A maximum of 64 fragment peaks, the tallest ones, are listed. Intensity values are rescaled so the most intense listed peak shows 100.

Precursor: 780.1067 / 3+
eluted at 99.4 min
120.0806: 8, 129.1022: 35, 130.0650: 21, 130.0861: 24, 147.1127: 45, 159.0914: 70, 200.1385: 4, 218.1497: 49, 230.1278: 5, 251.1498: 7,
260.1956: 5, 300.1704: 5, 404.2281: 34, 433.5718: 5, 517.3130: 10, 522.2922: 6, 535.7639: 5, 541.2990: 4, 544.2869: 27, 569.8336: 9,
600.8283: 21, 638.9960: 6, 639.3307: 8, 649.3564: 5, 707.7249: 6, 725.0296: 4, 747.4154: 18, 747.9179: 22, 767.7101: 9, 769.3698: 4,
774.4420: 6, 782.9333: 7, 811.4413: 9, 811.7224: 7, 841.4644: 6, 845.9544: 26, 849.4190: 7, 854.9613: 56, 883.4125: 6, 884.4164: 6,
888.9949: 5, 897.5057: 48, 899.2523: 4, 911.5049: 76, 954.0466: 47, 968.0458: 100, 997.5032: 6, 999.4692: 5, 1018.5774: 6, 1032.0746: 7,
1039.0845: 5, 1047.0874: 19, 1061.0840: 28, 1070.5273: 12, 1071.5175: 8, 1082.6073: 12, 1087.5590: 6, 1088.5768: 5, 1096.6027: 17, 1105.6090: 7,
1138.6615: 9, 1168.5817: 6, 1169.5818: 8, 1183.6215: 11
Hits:
- C(+57.02)SRLSLVRDLPPVAGSIIWAK - very high
Precursor error: -0.4 ppm
Matched intensity: 67%
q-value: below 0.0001
Organism: Trichoplusia ni
Fragment annotation: y1 at 147.1127, y2 at 218.1497, y3 at 404.2281, y4 at 517.3130, y11 at 1138.6615, y11^2 at 569.8336, b9 at 1087.5590, b9^2 at 544.2869, b10^2 at 600.8283, b11^2 at 649.3564, b13^2 at 747.4154, b14^2 at 782.9333, b15^2 at 811.4413, b16^2 at 854.9613, b17^2 at 911.5049, b18^2 at 968.0458, b19^2 at 1061.0840, b20^2 at 1096.6027, y1-H2O at 129.1022, y1-NH3 at 130.0861, y2-H2O at 200.1385, b10-NH3 at 1183.6215, b16-H2O^2 at 845.9544, internal-IW at 300.1704, imm. W at 159.0914, b13^2+i at 747.9179

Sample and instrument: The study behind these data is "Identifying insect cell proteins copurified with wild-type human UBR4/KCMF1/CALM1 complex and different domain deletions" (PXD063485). Sample origin: Trichoplusia ni. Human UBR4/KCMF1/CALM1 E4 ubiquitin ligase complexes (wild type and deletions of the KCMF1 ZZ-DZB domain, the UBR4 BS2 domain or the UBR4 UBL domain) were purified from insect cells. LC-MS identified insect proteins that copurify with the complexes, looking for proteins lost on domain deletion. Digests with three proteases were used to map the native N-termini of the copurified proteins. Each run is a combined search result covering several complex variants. Experimental condition: strain: High Five cells; material: purified recombinant human UBR4/KCMF1/CALM1 complex with copurified insect proteins; extract: HisTrap affinity and size-exclusion purification. Digestion of the proteins employed trypsin. Mass spectrometer Orbitrap Exploris 480, fragmentation HCD.